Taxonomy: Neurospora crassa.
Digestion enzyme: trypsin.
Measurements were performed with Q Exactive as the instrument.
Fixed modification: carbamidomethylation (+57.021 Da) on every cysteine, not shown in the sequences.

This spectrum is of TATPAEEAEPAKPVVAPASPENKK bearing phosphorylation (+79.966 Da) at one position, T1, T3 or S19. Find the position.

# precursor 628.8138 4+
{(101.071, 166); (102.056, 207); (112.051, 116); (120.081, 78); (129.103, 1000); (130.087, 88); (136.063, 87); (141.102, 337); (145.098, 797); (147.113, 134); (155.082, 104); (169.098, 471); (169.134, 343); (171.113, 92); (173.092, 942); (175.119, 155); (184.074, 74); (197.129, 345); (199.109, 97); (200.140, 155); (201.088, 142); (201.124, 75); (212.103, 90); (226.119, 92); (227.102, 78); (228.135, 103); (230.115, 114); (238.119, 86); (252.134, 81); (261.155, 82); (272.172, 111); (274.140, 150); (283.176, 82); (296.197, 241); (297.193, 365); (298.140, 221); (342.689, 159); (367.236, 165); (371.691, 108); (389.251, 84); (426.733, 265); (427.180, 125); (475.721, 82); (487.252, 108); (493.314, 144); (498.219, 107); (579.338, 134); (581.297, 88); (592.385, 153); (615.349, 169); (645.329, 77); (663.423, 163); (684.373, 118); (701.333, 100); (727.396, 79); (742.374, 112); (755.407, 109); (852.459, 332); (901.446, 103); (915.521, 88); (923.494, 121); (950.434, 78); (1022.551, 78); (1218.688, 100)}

Take b3 at 274.140, y8++ at 475.721 and y16+++ at 581.297: this evidence fits S19 and not T3. b2 at 173.092, b3 at 274.140 and y16+++ at 581.297 can be explained by S19 but not by T1. The location is S19: TATPAEEAEPAKPVVAPAS(ph)PENKK.

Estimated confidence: secure
Matched peaks: 102.056 (Imm-E); 129.103 (y1-H2O); 130.087 (y1-NH3); 145.098 (a2); 147.113 (y1); 155.082 (b2-H2O); 173.092 (b2); 274.140 (b3); 296.197 (PVV internal); 297.193 (PAK internal); 298.140 (PAE internal); 342.689 (y6-H3PO4++); 367.236 (PVVA internal); 389.251 (y3); 426.733 (y8-H3PO4++); 427.180 (PAEE internal); 475.721 (y8++); 493.314 (PAKPV internal); 498.219 (PAEEA internal); 581.297 (y16+++); 592.385 (PAKPVV internal); 615.349 (y5); 684.373 (y6-H3PO4); 755.407 (y7-H3PO4); 852.459 (y8-H3PO4); 923.494 (y9-H3PO4); 950.434 (y8); 1218.688 (y12-H3PO4)